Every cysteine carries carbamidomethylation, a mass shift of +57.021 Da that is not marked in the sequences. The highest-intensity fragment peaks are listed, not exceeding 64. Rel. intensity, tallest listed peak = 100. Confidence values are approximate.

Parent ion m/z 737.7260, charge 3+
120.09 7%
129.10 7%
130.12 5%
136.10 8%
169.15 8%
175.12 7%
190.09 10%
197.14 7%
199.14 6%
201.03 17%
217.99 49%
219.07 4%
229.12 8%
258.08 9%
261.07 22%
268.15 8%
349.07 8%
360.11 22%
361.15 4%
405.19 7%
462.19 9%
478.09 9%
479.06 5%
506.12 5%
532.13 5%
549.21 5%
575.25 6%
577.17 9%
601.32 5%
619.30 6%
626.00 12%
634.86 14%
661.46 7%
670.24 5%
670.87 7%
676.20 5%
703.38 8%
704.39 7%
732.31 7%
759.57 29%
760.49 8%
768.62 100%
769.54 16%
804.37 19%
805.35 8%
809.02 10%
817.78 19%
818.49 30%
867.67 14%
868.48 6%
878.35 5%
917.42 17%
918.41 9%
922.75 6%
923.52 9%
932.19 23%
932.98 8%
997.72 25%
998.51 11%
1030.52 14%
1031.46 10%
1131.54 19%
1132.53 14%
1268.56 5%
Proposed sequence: GCMEVVPVAHTLITQISSIR (99%)
Modified residues: only the fixed ones; Elemental formula: C95H163N27O29S2; Bond coverage: 15 of 19; From protein: RNA helicase (Mtr4, Q9Y134)
What each peak is: y1 175.12 | b2 217.99 | b3 349.07 | y4 462.19 | b4 478.09 | y5 575.25 | b5 577.17 | y11-H2O++ 626.00 | y11++ 634.86 | y12-H2O++ 661.46 | y12++ 670.24 | b6 676.20 | y6 703.38 | y14-H2O++ 759.57 | y14++ 768.62 | y7 804.37 | y7 isotope 805.35 | y15-H2O++ 809.02 | y15++ 817.78 | y16++ 867.67 | y8 917.42 | y8 isotope 918.41 | y17-NH3++ or y17-H2O++ 923.52 | y17++ 932.19 | y18++ 997.72 | y9 1030.52 | y9 isotope 1031.46 | y10 1131.54 | y10 isotope 1132.53 | y11 1268.56

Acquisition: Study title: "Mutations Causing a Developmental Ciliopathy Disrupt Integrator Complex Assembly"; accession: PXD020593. Organisms in this study: Drosophila melanogaster and Homo sapiens. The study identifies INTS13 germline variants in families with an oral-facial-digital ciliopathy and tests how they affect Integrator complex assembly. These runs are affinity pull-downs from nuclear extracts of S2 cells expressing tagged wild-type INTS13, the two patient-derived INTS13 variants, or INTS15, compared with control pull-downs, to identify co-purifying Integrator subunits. Experimental condition: strain: S2. Digest: trypsin. Source instrument: Orbitrap Fusion. Fragment tolerance: 0.5 m/z.